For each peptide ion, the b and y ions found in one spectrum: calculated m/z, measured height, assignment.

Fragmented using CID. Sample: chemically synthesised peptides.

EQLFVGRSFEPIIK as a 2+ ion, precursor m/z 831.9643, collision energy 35
258.1085 2 b2
260.1969 8 y2
371.1925 3 b3
470.3337 40 y4
518.2609 2 b4
573.3375 2 y10(2+)
597.3011 2 b10(2+)
599.3763 6 y5
617.3293 3 b5
645.8275 11 b11(2+)
646.8717 6 y11(2+)
674.3508 10 b6
702.3695 13 b12(2+)
703.4138 12 y12(2+)
746.4447 5 y6
758.9116 11 b13(2+)
767.4431 31 y13(2+)
917.4839 3 b8
989.5778 1 y8
1046.5994 20 y9
1064.5524 13 b9
1145.6677 11 y10
1193.5950 100 b10
1290.6477 2 b11
1292.7361 8 y11
1403.7318 38 b12
1405.8202 5 y12
1516.8158 24 b13

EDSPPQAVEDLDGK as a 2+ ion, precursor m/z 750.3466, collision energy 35
319.1612 4 y3
432.2453 4 y4
487.7431 2 y9(2+)
526.2144 1 b5
536.2695 4 y10(2+)
547.2722 13 y5
584.7958 100 y11(2+)
628.3119 20 y12(2+)
654.2729 3 b6
676.3148 43 y6
685.8253 6 y13(2+)
725.3101 5 b7
775.3832 20 y7
824.3785 9 b8
846.4203 22 y8
953.4211 4 b9
974.4789 3 y9
1068.4480 1 b10
1071.5317 14 y10
1168.5845 7 y11
1181.5321 2 b11
1255.6165 4 y12
1296.5590 2 b12
1353.5804 4 b13

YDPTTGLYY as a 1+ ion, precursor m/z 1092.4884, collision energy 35
578.2457 3 b5
616.2977 4 y5
635.2672 3 b6
748.3512 62 b7
814.3981 45 y7
911.4146 100 b8
929.4251 4 y8

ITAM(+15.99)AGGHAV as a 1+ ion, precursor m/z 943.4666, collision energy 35
326.1823 5 y3
440.2252 3 y5
504.2487 1 b5
511.2623 12 y6
561.2701 2 b6
618.2916 7 b7
658.2977 12 y7
729.3348 6 y8
755.3505 59 b8
826.3876 100 b9
830.3825 5 y9

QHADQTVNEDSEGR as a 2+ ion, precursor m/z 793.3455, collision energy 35
232.1404 13 y2
448.2150 53 y4
452.1888 13 b4
563.2420 80 y5
692.2845 20 y6
729.3162 20 y13(2+)
780.3635 7 b7
806.3275 100 y7
905.3959 47 y8
1006.4436 80 y9
1134.5022 60 y10
1138.4760 7 b10
1249.5292 40 y11
1320.5663 60 y12

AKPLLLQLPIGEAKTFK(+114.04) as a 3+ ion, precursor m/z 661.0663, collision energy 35
200.1394 6 b2
261.1557 9 y1
262.1837 1 b5(2+)
297.1921 1 b3
382.7551 1 b7(2+)
408.2242 4 y2
410.2762 5 b4
419.2269 2 y6(2+)
439.2971 2 b8(2+)
447.7376 5 y7(2+)
487.8235 6 b9(2+)
504.2797 2 y8(2+)
509.2718 5 y3
523.3602 8 b5
544.3655 6 b10(2+)
552.8060 48 y9(2+)
572.8763 3 b11(2+)
609.3481 14 y10(2+)
636.4443 9 b6
637.3668 17 y4
673.3774 4 y11(2+)
708.4039 16 y5
729.9194 16 y12(2+)
736.9636 5 b14(2+)
764.5029 12 b7
786.4614 7 y13(2+)
787.4874 10 b15(2+)
837.4465 9 y6
843.0034 6 y14(2+)
861.0217 17 b16(2+)
877.5870 33 b8
891.5298 100 y15(2+)
894.4680 38 y7
955.5773 2 y16(2+)
1007.5520 5 y8
1087.7238 5 b10
1104.6047 17 y9
1144.7452 1 b11
1217.6888 2 y10

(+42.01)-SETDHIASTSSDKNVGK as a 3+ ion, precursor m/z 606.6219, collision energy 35
204.1343 7 y2
259.0925 2 b2
273.1739 9 y5(2+)
303.2027 4 y3
330.6874 4 y6(2+)
360.1401 4 b3
374.2034 12 y7(2+)
398.6772 2 b7(2+)
417.2456 21 y4
442.1932 3 b8(2+)
468.2433 13 y9(2+)
475.1671 4 b4
511.7593 22 y10(2+)
536.2331 1 b10(2+)
545.3406 21 y5
547.2778 42 y11(2+)
612.2260 11 b5
660.3675 16 y6
672.3493 60 y13(2+)
701.3101 2 b13(2+)
725.3101 22 b6
729.8628 36 y14(2+)
747.3995 32 y7
758.3315 11 b14(2+)
780.3867 100 y15(2+)
796.3472 31 b7
807.8657 13 b15(2+)
834.4316 27 y8
836.3765 28 b16(2+)
844.9080 46 y16(2+)
883.3792 11 b8
935.4792 6 y9
984.4269 3 b9
1022.5113 9 y10
1071.4589 2 b10
1093.5483 10 y11
1206.6324 2 y12
1273.5178 6 b12